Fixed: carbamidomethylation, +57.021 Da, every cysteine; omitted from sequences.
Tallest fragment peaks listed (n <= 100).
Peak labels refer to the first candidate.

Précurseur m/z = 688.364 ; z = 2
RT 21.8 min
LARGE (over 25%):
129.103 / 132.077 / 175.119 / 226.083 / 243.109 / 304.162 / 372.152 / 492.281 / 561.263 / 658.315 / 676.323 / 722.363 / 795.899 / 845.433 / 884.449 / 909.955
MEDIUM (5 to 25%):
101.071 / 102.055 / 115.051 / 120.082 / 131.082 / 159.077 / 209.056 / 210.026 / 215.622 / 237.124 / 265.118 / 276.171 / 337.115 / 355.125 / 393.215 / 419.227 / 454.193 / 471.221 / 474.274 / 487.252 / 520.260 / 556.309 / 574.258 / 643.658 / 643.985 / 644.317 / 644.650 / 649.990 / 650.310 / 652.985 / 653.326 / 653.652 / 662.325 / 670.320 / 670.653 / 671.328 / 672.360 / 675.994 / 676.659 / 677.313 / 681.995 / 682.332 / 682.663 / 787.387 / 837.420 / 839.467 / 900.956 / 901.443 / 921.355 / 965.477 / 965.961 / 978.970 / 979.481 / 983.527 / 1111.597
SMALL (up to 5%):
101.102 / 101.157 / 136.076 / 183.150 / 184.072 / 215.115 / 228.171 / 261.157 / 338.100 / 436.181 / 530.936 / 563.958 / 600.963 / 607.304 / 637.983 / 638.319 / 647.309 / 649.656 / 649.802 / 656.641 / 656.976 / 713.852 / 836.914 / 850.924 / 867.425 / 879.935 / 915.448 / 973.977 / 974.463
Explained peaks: y2 at 261.157, y4 at 487.252, y6 at 672.360, y7 at 787.387, y8 at 884.449, y9 at 983.527, y10 at 1111.597, y10++ at 556.309, b2 at 265.118, b3 at 393.215, b4 at 492.281, y1-H2O at 129.103, y8-NH3 at 867.425, b4-H2O at 474.274, a2 at 237.124, imm. E at 102.055, imm. Y at 136.076
First choice: TYKVPDGKPENK
Confidence: 99%
Mods: none
Chemical formula: C61H98N16O20
Matched intensity: 21%
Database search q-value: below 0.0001
Protein: inorganic diphosphatase (Esi_0100_0072, D8LCB9)
Species: Ectocarpus siliculosus
Precursor neutral mass: 1374.713 Da
Residues whose order the peaks leave open: T1-Y2, G7-K8, P9-E10, N11-K12

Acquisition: Sample origin: Ectocarpus siliculosus. Sample conditions: strain: Ec32; material: histones from isolated nuclei; extract: acid-extracted histones, SDS-PAGE gel band, protease digest. Cleavage enzyme: trypsin. Acquired on Q Exactive HF-X with HCD.